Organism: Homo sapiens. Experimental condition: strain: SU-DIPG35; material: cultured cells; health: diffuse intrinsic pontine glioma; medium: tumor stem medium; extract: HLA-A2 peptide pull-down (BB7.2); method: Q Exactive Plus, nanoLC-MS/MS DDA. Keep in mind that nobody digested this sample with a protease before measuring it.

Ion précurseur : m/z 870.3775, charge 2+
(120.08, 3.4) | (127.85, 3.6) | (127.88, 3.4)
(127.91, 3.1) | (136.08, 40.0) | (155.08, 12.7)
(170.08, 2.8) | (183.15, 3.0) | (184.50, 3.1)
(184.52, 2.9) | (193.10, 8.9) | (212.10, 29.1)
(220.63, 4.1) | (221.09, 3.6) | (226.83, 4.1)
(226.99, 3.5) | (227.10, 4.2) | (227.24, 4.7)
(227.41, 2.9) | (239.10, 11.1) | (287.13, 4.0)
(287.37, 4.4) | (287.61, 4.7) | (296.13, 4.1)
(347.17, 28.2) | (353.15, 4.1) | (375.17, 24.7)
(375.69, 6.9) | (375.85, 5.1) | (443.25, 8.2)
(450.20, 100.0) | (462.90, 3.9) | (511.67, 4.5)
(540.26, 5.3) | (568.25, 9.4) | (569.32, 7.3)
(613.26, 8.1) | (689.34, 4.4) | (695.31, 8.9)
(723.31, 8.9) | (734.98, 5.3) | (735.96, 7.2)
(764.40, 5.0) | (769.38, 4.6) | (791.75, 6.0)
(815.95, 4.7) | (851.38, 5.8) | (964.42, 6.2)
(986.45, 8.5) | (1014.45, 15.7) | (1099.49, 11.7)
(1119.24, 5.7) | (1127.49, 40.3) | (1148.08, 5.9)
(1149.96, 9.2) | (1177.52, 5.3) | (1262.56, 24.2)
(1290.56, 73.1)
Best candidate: (+42.01)-AYPGHPGAGGGYYPGGYG
Reliability: strong
Mods: acetylation on the N-terminus
Molecular formula: C81H102N20O24
Share of listed intensity explained: 62%
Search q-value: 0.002
Source protein: Sorcin (SRI, P30626)
Protein's organism: Homo sapiens
Measured neutral mass: 1738.740 Da
Residues whose order the peaks leave open: A1-H5, P6-G11, Y17-G18
Fragment assignments:
ion	m/z
y2	239.10
y3	296.13
y4	353.15
y5	450.20
y6	613.26
b5	568.25
b11	964.42
b12	1127.49
b13	1290.56
y2-H2O	221.09
a5	540.26
a12	1099.49
a13	1262.56
internal-PG	155.08
internal-PGG	212.10
internal-YPGG	375.17
Imm-Y	136.08